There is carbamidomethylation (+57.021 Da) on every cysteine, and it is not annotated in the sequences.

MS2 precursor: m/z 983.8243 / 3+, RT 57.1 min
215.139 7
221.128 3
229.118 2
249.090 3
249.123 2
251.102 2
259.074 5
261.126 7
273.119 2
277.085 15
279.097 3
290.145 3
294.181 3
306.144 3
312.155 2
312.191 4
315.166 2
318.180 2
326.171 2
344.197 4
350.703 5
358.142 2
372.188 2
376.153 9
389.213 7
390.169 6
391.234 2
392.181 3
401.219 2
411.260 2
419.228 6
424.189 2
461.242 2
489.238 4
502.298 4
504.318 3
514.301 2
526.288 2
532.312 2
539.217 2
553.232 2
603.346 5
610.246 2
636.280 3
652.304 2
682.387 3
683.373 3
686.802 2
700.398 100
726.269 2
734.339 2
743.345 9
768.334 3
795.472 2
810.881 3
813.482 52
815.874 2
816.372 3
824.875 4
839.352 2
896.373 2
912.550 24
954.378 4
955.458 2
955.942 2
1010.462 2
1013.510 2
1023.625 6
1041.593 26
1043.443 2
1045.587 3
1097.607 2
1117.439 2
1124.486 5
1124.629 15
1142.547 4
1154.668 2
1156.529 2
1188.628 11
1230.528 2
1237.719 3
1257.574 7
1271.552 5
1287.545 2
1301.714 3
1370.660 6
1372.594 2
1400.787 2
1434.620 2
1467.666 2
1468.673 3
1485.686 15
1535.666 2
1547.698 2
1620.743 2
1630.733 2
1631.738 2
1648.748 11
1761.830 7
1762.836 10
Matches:
* LTFGIENTHEDIDYLM[Oxidation]EVLPTIVDR [0.99]
Elemental formula: C131H205N31O44S
Monoisotopic mass: 2948.4477 Da
Backbone bonds with an ion: 18 of 24
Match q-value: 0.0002
Neutral mass: 2948.451 Da
Order taken from the database: L1-T2, F3-G4, E6-H9, D24-R25
Labelled peaks: 215.139 b2 | 221.128 internal TF-28 | 229.118 internal DI | 249.090 internal M[Oxidation]E-28 | 249.123 internal TF | 251.102 internal DY-28 | 259.074 internal M[Oxidation]E-18 | 261.126 internal LM[Oxidation] | 273.119 y2-17 | 277.085 internal M[Oxidation]E | 279.097 internal DY | 290.145 y2 | 294.181 internal LPT-18 | 306.144 internal TFG | 312.191 internal LPT | 318.180 internal FGI | 344.197 b3-18 | 350.703 y6^2 | 358.142 internal M[Oxidation]EV-18 | 372.188 y3-17 | 376.153 internal M[Oxidation]EV | 389.213 y3 | 390.169 internal LM[Oxidation]E | 391.234 a4 | 392.181 internal IDY | 401.219 b4-18 | 411.260 internal VLPT | 419.228 b4 | 424.189 internal YLM[Oxidation] | 489.238 internal LM[Oxidation]EV | 502.298 y4 | 504.318 a5 | 514.301 b5-18 | 526.288 internal PTIVD | 532.312 b5 | 539.217 internal DYLM[Oxidation] | 553.232 internal YLM[Oxidation]E | 603.346 y5 | 682.387 y6-18 | 683.373 y6-17 | 700.398 y6 | 734.339 b13-18^2 | 743.345 b13^2 | 795.472 y7-18 | 813.482 y7 | 815.874 b14-18^2 | 816.372 b14-17^2 | 824.875 b14^2 | 912.550 y8 | 1010.462 b17-18^2 | 1013.510 b9 | 1041.593 y9 | 1124.629 y10-64 | 1142.547 b10 | 1188.628 y10 | 1237.719 y11-64 | 1257.574 b11 | 1301.714 y11 | 1370.660 b12 | 1467.666 b13-18 | 1468.673 b13-18 isotope | 1485.686 b13 | 1620.743 a14 | 1630.733 b14-18 | 1631.738 b14-18 isotope | 1648.748 b14 | 1761.830 b15 | 1762.836 b15 isotope

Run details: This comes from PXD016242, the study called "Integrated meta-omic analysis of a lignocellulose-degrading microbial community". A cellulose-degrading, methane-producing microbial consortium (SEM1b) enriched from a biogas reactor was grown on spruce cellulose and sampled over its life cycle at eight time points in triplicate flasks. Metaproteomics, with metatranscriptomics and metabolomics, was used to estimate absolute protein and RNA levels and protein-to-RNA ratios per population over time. Sample conditions: organism: SEM1b microbial consortium (Ruminiclostridium thermocellum, Coprothermobacter proteolyticus, Methanothermobacter thermautotrophicus and others); material: cells from culture; medium: spruce cellulose medium; time: 13 h. The digestion used trypsin. Instrument and fragmentation method: Q Exactive, HCD.